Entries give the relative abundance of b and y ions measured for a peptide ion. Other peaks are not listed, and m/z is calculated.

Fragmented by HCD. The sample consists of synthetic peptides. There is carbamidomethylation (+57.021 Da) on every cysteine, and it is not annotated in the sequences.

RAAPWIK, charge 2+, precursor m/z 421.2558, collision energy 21
147.113 77 y1
198.621 2 b4(2+)
260.197 25 y2
291.661 20 b5(2+)
299.183 7 b3
348.203 3 b6(2+)
396.235 4 b4
446.276 1 y3
543.329 5 y4
582.315 100 b5
685.403 2 y6
695.399 89 b6

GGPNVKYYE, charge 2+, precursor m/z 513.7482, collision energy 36
115.050 7 b2
148.060 100 y1
212.103 54 b3
311.124 34 y2
425.214 19 b5
456.727 28 y7(2+)
553.309 10 b6
602.282 34 y4
701.350 15 y5
716.373 26 b7
815.393 21 y6

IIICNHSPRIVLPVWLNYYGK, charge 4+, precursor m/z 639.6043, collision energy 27
147.113 2 y1
204.134 6 y2
227.175 7 b2
367.198 7 y3
379.198 5 y6(2+)
472.237 9 y7(2+)
472.943 3 b12(3+)
505.294 1 b13(3+)
530.261 9 y4
570.298 3 y9(2+)
600.343 2 b15(3+)
602.835 3 b10(2+)
644.304 39 y5
652.369 17 b11(2+)
708.911 100 b12(2+)
739.386 3 y18(3+)
757.388 25 y6
757.437 4 b13(2+)
777.081 23 y19(3+)
806.971 77 b14(2+)
814.775 6 y20(3+)
838.424 1 b7
859.493 2 y14(2+)
900.011 19 b15(2+)
903.009 2 y15(2+)
943.467 26 y7
1013.575 1 b17(2+)
1042.536 1 y8
1139.588 2 y9
1416.814 2 b12

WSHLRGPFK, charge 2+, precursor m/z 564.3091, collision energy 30
147.113 36 y1
274.119 4 b2
294.181 2 y2
411.178 11 b3
417.722 3 b7(2+)
427.753 100 y7(2+)
448.255 9 y4
471.269 60 y8(2+)
491.256 11 b8(2+)
604.357 14 y5
680.363 2 b5
717.441 27 y6
854.500 28 y7
941.532 19 y8
981.505 12 b8